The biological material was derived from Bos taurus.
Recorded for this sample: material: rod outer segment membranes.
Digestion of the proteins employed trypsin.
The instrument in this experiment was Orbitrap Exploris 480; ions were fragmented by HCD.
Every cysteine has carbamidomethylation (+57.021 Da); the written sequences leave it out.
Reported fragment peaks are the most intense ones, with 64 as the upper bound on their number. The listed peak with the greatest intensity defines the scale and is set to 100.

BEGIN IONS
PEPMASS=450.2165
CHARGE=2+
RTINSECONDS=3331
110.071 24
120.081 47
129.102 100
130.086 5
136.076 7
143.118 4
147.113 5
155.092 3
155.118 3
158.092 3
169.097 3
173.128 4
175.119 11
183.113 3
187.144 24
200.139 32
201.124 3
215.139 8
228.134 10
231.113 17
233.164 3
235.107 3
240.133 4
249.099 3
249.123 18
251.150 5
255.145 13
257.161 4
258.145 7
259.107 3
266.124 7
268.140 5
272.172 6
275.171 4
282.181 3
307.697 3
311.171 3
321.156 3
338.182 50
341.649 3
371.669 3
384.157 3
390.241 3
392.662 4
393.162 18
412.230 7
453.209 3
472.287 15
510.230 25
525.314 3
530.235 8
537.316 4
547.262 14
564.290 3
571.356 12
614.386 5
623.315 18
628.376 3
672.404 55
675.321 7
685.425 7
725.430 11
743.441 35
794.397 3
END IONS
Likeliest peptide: EFLGDYR
Est. probability: 0.99
Monoisotopic mass: 898.4185 Da
Precursor mass error: -0.0 ppm
Cleavages seen: 5 of 6
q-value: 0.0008
Source protein: Reticulocalbin-2 (RCN2, Q0VCQ9)
Specificity: one end was not made by the enzyme
Residues whose order the peaks leave open: E1-F2
Peaks accounted for:
- 338.182: y2
- 120.081: imm. F
- 510.230: y4
- 249.123: a2
- 623.315: y5
- 175.119: y1
- 136.076: imm. Y
- 158.092: y1-NH3
- 453.209: y3
- 321.156: y2-NH3
- 259.107: b2-H2O